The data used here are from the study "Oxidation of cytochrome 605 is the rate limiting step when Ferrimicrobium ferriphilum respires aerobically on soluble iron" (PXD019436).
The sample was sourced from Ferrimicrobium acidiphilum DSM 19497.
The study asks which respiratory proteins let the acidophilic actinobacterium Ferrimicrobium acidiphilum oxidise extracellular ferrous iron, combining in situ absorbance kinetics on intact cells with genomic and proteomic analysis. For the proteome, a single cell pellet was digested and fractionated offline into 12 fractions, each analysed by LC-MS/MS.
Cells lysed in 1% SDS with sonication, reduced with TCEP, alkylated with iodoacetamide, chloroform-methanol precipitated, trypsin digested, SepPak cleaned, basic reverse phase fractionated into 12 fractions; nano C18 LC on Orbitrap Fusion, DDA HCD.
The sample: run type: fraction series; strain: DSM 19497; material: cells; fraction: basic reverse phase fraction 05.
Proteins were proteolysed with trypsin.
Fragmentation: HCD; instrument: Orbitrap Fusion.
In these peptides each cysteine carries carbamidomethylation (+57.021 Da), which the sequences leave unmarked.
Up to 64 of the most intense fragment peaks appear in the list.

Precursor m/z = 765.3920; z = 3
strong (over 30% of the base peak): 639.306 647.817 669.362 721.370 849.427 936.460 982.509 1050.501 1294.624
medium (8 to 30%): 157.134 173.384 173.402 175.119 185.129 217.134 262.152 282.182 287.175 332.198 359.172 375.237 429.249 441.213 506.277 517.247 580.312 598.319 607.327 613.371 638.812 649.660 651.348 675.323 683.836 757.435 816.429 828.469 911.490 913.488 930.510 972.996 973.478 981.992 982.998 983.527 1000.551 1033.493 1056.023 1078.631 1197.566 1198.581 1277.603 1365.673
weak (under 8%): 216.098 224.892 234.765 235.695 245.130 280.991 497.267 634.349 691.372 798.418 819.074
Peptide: ALFPLAGSATAPFNSQNTMLSR
Assignment confidence: near certain
Monoisotopic mass: 2293.1525 Da | Cleavages seen: 17 of 21 | From protein: Uncharacterized protein (FEAC_13880, A0A0D8FUV0) | Taxon: Ferrimicrobium acidiphilum | Measured neutral mass: 2293.154 Da | Residues the ladder does not order: A1-L2, L5-A6, G7-A9
Annotated peaks: {"157.134": "a2", "175.119": "y1", "185.129": "b2", "216.098": "SQ internal", "245.130": "y4-NH3^2", "262.152": "y2", "282.182": "PLA internal", "332.198": "b3", "359.172": "PFN internal", "375.237": "y3", "429.249": "b4", "506.277": "y4", "517.247": "y9-NH3^2", "607.327": "y5", "613.371": "b6", "638.812": "y11-H2O^2", "639.306": "y11-NH3^2", "647.817": "y11^2", "721.370": "y6", "828.469": "b9", "849.427": "y7", "936.460": "y8", "972.996": "y19-H2O^2", "973.478": "y19-NH3^2", "981.992": "y19^2", "1000.551": "b11", "1050.501": "y9", "1197.566": "y10", "1277.603": "y11-NH3", "1294.624": "y11", "1365.673": "y12"}